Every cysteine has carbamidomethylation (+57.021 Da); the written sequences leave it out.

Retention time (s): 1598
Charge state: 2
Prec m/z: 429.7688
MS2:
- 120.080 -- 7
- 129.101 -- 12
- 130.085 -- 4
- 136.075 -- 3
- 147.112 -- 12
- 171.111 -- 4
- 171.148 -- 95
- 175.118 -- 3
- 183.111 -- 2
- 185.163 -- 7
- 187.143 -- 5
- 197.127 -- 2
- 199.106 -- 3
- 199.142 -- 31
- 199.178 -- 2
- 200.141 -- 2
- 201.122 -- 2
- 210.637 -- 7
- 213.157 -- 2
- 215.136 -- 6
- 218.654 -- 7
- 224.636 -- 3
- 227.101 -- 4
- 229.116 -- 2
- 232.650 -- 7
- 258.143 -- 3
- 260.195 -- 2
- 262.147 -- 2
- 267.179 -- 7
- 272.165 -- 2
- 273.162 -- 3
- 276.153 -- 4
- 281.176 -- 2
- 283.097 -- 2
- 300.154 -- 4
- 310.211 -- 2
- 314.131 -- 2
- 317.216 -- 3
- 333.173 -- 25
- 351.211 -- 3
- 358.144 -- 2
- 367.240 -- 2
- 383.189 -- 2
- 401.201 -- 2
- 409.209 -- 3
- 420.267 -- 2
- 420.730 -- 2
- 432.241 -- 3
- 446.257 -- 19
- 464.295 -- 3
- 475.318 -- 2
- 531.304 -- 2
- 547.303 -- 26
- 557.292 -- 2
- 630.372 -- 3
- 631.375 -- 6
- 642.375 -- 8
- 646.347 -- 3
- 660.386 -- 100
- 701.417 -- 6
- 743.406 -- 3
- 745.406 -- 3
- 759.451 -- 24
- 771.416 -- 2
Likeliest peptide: VVLTIGEK
Match confidence: 0.99
Modified residues: none; Molecular formula: C39H71N9O12; Monoisotopic mass: 857.5222 Da; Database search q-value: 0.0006
Identified fragments: y1 = 147.112; y2 = 276.153; y3 = 333.173; y4 = 446.257; y5 = 547.303; y6 = 660.386; y7 = 759.451; b2 = 199.142; y1-H2O = 129.101; y1-NH3 = 130.085; y2-H2O = 258.143; y6-H2O = 642.375; a2 = 171.148; int. IG = 171.111; int. VL-CO = 185.163; int. LT-CO = 187.143; int. LT-H2O = 197.127; int. VL = 213.157; int. LT = 215.136; int. IGE = 300.154; int. TIGE = 401.201

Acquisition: Enzyme used for proteolysis: trypsin. Spectra were recorded on Orbitrap Exploris 480 using HCD fragmentation.